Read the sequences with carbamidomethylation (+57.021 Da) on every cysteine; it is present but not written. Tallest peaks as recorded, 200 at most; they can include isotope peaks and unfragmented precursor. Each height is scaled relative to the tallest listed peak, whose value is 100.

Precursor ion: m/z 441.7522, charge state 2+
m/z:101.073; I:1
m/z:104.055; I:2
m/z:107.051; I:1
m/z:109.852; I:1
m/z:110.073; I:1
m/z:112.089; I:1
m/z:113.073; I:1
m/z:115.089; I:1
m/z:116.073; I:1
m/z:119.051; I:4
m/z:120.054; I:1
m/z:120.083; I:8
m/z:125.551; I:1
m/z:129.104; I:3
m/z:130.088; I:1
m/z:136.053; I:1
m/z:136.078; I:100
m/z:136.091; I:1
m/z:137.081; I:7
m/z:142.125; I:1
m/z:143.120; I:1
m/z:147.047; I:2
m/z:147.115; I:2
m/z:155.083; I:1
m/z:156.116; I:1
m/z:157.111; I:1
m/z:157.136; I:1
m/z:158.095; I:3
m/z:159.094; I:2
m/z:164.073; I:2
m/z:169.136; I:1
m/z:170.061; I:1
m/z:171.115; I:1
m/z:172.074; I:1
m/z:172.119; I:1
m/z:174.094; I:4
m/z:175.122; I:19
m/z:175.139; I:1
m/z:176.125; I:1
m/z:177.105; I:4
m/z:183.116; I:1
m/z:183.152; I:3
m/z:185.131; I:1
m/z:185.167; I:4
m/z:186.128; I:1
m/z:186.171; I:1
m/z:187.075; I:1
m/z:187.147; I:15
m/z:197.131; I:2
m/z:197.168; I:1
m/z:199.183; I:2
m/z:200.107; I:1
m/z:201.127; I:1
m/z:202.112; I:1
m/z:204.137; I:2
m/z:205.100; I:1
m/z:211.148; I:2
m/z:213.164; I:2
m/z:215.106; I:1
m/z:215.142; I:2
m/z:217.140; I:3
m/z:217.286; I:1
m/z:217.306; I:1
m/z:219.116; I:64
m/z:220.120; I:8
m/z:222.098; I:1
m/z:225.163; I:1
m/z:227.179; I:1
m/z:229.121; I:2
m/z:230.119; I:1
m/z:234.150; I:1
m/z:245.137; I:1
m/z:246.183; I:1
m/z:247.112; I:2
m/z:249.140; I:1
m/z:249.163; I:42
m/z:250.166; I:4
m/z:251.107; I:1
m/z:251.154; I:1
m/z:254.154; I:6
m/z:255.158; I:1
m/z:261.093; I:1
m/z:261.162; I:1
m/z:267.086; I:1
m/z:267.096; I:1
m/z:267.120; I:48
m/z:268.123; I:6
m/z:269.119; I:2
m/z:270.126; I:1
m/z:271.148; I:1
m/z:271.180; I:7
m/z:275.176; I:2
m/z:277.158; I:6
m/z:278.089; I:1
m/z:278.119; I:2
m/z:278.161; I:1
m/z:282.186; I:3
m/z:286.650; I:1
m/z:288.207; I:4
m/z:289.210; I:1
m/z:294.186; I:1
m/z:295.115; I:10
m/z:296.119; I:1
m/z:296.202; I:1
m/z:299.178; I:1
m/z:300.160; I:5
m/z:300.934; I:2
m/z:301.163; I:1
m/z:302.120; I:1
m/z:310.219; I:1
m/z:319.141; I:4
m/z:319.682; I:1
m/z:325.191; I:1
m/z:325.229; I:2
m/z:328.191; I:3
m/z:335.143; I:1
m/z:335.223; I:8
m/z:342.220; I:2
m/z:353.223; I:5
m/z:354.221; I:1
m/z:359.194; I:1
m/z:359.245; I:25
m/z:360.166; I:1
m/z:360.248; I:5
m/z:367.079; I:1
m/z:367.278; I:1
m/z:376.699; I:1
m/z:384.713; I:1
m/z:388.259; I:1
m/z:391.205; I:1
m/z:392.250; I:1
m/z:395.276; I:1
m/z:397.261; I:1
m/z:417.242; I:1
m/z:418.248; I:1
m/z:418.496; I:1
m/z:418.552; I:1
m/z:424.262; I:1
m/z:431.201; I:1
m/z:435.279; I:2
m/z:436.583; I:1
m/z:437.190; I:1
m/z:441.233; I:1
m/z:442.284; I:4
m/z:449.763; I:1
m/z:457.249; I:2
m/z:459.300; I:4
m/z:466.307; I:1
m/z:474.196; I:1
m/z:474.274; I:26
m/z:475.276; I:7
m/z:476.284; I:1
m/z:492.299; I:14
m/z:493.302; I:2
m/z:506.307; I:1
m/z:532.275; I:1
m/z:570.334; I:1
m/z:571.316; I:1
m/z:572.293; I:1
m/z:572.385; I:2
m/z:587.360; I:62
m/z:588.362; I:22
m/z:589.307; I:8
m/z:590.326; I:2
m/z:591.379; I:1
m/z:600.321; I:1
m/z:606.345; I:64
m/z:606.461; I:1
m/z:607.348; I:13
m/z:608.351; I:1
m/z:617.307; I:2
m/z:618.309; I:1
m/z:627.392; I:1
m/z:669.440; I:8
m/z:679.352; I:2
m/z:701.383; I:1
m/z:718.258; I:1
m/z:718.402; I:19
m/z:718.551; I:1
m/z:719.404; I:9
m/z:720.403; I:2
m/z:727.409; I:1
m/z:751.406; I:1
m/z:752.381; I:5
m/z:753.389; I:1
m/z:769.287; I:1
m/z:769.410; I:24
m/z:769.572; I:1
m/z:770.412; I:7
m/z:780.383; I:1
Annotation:
112.089	imm(R-NH3)
120.083	imm(F)
136.078	imm(Y)
137.081	imm(Y) iso1
157.111	y1-H2O
158.095	y1-NH3
172.074	int NG
175.122	y1
176.125	y1 iso1
177.105	int GF-CO
205.100	int GF
249.163	a2
250.166	a2 iso1
261.162	int FL
271.180	y2-NH3
277.158	b2
278.119	int YN
278.161	b2 iso1
288.207	y2
289.210	y2 iso1
335.143	int YNG
376.699	y6-NH3++
391.205	b3
418.248	y3-NH3
431.201	b4-NH3
435.279	y3
492.299	y4
493.302	y4 iso1
606.345	y5
607.348	y5 iso1
608.351	y5 iso2
752.381	y6-NH3
753.389	y6-NH3 iso1
769.410	y6
770.412	y6 iso1
Proposed peptide: LYNGFLR (0.99)
PTMs: none
Formula: C42H63N11O10
Monoisotopic mass: 881.4759 Da
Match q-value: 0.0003
Observed mass: 881.490 Da
Stretches of unproven order: none
Probable second peptide in the scan: YMIDALR [z=2] - b2 295.115, y3 359.245, y4 474.274, y5 587.360, y6 718.402

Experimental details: Protease used: trypsin. MS2 spectra: HCD, acquired on Q Exactive HF-X.